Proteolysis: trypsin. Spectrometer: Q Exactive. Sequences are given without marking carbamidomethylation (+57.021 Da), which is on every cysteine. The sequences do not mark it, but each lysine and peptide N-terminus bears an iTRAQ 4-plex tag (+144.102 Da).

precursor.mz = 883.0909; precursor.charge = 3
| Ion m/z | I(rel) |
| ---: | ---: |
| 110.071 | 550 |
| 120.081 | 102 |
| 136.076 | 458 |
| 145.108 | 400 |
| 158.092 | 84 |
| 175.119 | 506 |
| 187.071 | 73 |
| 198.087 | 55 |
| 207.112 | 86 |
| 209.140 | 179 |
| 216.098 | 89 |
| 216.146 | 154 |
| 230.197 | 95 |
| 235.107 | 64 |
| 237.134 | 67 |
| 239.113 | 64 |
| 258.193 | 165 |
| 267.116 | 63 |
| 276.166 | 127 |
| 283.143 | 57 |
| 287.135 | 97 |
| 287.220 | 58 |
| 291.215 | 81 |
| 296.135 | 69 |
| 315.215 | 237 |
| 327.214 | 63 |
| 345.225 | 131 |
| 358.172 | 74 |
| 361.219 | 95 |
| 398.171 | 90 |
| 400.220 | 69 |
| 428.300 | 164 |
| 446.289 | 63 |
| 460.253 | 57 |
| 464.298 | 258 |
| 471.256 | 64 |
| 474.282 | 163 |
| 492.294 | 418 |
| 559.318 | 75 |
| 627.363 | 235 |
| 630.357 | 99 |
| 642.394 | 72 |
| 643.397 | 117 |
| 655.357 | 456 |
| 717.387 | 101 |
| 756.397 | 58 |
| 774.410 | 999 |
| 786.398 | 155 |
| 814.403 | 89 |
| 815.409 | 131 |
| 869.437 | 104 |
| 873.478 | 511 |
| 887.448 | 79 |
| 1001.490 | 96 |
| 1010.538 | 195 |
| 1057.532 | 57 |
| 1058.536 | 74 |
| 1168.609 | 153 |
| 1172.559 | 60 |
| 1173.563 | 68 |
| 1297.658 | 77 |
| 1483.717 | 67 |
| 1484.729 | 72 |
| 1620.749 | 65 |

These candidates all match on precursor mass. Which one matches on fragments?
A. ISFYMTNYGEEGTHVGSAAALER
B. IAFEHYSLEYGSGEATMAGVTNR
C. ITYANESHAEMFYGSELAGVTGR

Answer: A
For the b and y ions, the match counts are 18 for A, 2 for B and 2 for C.

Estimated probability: 0.99
Assignments: Imm-H (110.071) | Imm-F (120.081) | Imm-Y (136.076) | intact tag (145.108) | y1-NH3 (158.092) | y1 (175.119) | int(GE) (187.071) | int(TN-H2O) (198.087) | int(SF-CO) (207.112) | int(HV-CO) (209.140) | int(TN) (216.098) | a1 (230.197) | int(SF) (235.107) | int(HV) (237.134) | int(TH) (239.113) | b1 (258.193) | y2-NH3 (287.135) | int(GTH) (296.135) | b2-H2O (327.214) | b2 (345.225) | int(SFY) (398.171) | y3-NH3 (400.220) | a3 (464.298) | y4-NH3 (471.256) | b3-H2O (474.282) | b3 (492.294) | y5 (559.318) | a4 (627.363) | y6 (630.357) | b4 (655.357) | y7 (717.387) | y8-H2O (756.397) | y8 (774.410) | b5 (786.398) | b6-H2O (869.437) | y9 (873.478) | b6 (887.448) | b7 (1001.490) | y10 (1010.538) | y12 (1168.609) | b21++ (1172.559) | y13 (1297.658) | y15 (1483.717) | y15 iso1 (1484.729)